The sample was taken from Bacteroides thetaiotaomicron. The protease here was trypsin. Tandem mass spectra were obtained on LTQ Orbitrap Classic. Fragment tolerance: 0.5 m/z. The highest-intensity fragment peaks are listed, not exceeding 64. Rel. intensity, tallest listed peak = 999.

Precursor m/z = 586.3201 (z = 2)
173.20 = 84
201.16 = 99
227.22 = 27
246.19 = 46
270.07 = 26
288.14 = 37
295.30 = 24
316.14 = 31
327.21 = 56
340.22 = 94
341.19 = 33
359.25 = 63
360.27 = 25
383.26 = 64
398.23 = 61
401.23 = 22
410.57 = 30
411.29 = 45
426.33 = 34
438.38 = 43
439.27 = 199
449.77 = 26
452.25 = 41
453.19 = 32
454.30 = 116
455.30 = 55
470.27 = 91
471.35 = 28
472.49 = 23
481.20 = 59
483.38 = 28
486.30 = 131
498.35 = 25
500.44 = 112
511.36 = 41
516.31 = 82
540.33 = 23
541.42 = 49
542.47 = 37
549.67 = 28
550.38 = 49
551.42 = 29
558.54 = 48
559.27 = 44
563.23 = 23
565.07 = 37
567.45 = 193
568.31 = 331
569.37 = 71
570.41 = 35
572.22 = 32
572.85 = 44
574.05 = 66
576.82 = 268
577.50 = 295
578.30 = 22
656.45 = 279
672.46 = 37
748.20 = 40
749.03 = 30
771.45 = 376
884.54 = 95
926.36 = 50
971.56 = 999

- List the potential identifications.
  TVSIDPEAIAR (prob. 99%)

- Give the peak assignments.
  971.56 = y9, 771.45 = y7, 577.50 = parent-H2O²⁺, 656.45 = y6, 486.30 = y9²⁺, 201.16 = b2, 884.54 = y8, 173.20 = a2, 516.31 = b5, 383.26 = b4-H2O, 359.25 = y3, 541.42 = y5-H2O, 246.19 = y2, 559.27 = y5, 288.14 = b3, 498.35 = b5-H2O, 401.23 = b4

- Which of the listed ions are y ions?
  y2, y3, y5, y6, y7, y8 and y9.

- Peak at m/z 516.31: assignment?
  It is b5 at m/z 516.31: the first 5 residues (TVSID), charge 1+.